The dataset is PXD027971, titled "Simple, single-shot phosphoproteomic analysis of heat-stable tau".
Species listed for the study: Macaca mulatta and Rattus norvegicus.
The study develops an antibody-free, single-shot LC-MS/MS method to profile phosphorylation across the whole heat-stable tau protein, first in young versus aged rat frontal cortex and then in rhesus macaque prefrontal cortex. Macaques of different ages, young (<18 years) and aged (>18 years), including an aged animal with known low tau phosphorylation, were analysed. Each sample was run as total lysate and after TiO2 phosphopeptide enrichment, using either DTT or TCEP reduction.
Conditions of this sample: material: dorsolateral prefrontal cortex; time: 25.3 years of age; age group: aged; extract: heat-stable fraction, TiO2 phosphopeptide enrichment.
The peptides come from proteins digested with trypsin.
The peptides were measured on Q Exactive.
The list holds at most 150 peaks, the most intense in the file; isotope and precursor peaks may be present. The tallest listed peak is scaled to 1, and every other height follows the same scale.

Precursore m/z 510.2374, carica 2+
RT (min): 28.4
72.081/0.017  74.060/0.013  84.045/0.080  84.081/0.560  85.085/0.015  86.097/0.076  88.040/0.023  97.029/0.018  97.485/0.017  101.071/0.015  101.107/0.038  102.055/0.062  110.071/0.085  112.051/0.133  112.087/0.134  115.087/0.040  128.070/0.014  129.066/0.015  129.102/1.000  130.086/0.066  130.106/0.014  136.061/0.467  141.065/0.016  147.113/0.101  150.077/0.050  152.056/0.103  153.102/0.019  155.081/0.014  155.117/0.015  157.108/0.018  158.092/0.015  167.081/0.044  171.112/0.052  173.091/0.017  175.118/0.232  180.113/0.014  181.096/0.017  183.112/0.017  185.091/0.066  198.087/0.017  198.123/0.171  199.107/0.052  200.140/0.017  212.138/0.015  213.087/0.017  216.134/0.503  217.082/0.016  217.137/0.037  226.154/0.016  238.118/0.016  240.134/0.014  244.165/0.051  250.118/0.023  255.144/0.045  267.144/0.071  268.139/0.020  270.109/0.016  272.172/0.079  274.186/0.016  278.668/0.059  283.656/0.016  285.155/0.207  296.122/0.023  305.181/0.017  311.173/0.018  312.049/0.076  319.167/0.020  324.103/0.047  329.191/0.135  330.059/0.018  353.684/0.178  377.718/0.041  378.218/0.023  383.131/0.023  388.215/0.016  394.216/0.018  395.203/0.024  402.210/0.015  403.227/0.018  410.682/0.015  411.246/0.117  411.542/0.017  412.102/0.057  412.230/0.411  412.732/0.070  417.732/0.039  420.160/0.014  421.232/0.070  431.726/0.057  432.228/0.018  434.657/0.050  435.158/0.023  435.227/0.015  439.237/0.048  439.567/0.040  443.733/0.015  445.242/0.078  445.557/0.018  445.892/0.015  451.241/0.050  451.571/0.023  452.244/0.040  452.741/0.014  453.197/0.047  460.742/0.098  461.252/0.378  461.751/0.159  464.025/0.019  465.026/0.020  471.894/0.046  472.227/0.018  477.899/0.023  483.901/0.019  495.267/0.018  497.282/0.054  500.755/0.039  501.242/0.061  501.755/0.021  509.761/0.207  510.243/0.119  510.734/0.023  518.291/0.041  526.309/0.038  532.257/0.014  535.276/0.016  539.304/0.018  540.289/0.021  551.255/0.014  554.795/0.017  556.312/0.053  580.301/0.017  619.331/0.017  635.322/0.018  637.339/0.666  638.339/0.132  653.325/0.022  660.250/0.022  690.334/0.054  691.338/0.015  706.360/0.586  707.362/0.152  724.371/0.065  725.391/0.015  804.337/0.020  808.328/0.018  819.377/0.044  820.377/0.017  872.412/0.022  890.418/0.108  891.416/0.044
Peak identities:
y1: 175.118
y2: 274.186
y3: 411.246
y4: 540.289
y5: 637.339
y6: 804.337
b2: 216.134
b3: 383.131
y1-H2O: 157.108
y1-NH3: 158.092
y3-NH3: 394.216
y5-H2O: 619.331
y6-H3PO4: 706.360
y6-H3PO4(2+): 353.684
y7-H3PO4(2+): 417.732
b2-H2O: 198.123
b2-NH3: 199.107
b3-H3PO4: 285.155
prec-H3PO4(2+): 461.252
immonium V: 72.081
immonium E-H2O: 84.045
immonium K-NH3: 84.081
immonium K: 101.107
immonium E: 102.055
immonium H: 110.071
immonium R-NH3: 112.087
immonium K-NH3 iso1: 85.085
b2 iso1: 217.137
prec-H3PO4(2+) iso1: 461.751
y5 iso1: 638.339
y6-H3PO4 iso1: 707.362
Peptide: SKS(+79.97)PEHVR
Estimated confidence: 99%
Backbone bonds with an ion: 6 of 7
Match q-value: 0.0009